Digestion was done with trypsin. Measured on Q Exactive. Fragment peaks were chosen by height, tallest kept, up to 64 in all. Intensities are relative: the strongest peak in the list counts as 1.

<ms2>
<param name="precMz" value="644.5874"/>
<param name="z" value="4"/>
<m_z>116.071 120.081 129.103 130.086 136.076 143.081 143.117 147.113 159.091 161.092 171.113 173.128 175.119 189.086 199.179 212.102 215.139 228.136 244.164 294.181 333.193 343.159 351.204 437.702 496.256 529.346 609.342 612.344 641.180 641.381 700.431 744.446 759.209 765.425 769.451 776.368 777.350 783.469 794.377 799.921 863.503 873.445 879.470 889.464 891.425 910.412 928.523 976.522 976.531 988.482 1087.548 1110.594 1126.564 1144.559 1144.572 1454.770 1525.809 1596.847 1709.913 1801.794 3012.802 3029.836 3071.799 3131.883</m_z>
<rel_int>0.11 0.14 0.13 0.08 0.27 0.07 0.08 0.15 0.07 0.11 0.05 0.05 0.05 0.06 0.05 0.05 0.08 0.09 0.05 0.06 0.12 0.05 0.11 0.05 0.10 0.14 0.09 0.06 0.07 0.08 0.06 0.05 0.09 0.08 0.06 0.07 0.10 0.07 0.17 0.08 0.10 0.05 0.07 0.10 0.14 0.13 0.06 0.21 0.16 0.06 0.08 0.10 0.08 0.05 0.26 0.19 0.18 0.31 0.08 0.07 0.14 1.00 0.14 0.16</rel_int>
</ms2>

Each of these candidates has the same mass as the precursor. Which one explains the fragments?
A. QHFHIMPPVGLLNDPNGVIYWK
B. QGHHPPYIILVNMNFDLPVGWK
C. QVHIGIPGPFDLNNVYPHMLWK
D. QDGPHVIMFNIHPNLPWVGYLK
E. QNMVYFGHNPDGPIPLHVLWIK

A. Series b and y, matched ions: 12 for A, 2 for B, 3 for C, 3 for D and 1 for E.

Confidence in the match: high, 99%
Fragment assignments: 120.081 = imm F; 129.103 = y1-H2O; 130.086 = y1-NH3; 136.076 = imm Y; 147.113 = y1; 159.091 = imm W; 294.181 = internal PPV; 333.193 = y2; 343.159 = internal LND; 351.204 = internal PPVG; 437.702 = b7-NH3^2; 496.256 = y3; 609.342 = y4; 765.425 = y6; 776.368 = b6-H2O; 777.350 = b6-NH3; 794.377 = b6; 879.470 = y7; 891.425 = b7; 976.522 = y8; 988.482 = b8; 1087.548 = b9; 1126.564 = b10-H2O; 1144.572 = b10